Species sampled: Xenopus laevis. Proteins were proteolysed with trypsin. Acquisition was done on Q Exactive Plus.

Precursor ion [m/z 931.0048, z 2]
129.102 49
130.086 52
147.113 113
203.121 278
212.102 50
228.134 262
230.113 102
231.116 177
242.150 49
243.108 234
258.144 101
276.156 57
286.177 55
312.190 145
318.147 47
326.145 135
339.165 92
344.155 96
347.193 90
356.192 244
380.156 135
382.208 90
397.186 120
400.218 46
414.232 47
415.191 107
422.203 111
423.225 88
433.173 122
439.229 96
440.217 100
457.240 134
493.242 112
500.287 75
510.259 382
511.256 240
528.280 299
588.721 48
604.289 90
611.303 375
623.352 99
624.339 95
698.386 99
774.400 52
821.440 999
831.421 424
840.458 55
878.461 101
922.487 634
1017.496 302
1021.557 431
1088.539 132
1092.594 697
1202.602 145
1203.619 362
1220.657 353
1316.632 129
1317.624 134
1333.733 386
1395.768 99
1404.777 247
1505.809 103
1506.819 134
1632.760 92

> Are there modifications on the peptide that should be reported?
None to report.

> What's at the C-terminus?
That is lysine (K).

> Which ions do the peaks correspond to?
129.102 = y1-H2O | 130.086 = y1-NH3 | 147.113 = y1 | 212.102 = internal-QT-H2O | 228.134 = b2 | 230.113 = internal-QT | 242.150 = internal-LQ | 243.108 = internal-NQ | 258.144 = y2-H2O | 276.156 = y2 | 286.177 = internal-TAL | 312.190 = internal-TPI | 326.145 = internal-NQT-H2O | 339.165 = b3-NH3 | 344.155 = internal-NQT | 356.192 = b3 | 400.218 = internal-QAVT | 414.232 = internal-QTAL | 415.191 = internal-NQTA | 423.225 = y3 | 439.229 = b4-H2O | 440.217 = b4-NH3 | 457.240 = b4 | 510.259 = y4 | 511.256 = b5-NH3 | 528.280 = b5 | 611.303 = y5 | 623.352 = b6-H2O | 624.339 = b6-NH3 | 821.440 = y7 | 840.458 = b8 | 922.487 = y8 | 1021.557 = y9 | 1092.594 = y10 | 1203.619 = y11-NH3 | 1220.657 = y11 | 1333.733 = y12 | 1404.777 = y13 | 1505.809 = y14 | 1506.819 = y14 iso1

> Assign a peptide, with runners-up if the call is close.
  LNQTALQAVTPITSFEK 99%

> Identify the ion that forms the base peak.
You are looking at y7 at m/z 821.440, which corresponds to the last 7 residues (PITSFEK), charge 1+.

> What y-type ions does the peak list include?
y1, y2, y3, y4, y5, y7, y8, y9, y10, y11, y12, y13 and y14.

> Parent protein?
DCC-interacting protein 13-beta (appl2.L, Q642Q2), residues 390 to 406.

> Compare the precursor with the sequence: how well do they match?
The computed m/z is 931.0069; the error is therefore -2.3 ppm.